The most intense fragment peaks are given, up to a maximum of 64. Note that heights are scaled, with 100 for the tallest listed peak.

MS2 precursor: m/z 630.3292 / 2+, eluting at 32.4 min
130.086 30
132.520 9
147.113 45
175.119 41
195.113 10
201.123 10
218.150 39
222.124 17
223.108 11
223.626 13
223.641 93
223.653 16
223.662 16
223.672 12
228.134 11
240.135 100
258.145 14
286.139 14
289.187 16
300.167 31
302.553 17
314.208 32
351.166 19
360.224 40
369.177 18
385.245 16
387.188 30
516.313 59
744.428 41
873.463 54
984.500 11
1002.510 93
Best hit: EKEELDGVAAAK (high, 99%)
Mods: none
Molecular formula: C53H90N14O21
Calculated monoisotopic mass: 1258.6405 Da
Precursor error: +2.7 ppm
Matched intensity: 64%
Bond coverage: 8 of 11
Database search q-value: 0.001
Order not shown by the fragments: E1-K2, L5-D6, G7-V8
Peak identities: 130.086 is y1-NH3+, 147.113 is y1+, 201.123 is y2-NH3+, 218.150 is y2+, 228.134 is GVA internal, 240.135 is b2-H2O+, 258.145 is b2+, 286.139 is LDG internal, 289.187 is y3+, 360.224 is y4+, 369.177 is b3-H2O+, 387.188 is b3+, 516.313 is y6+, 744.428 is y8+, 873.463 is y9+, 984.500 is y10-H2O+, 1002.510 is y10+

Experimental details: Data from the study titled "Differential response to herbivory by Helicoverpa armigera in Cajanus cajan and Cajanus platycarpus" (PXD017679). Sample from Cajanus cajan. The digest was prepared with trypsin. Tandem mass spectra were obtained on Q Exactive HF.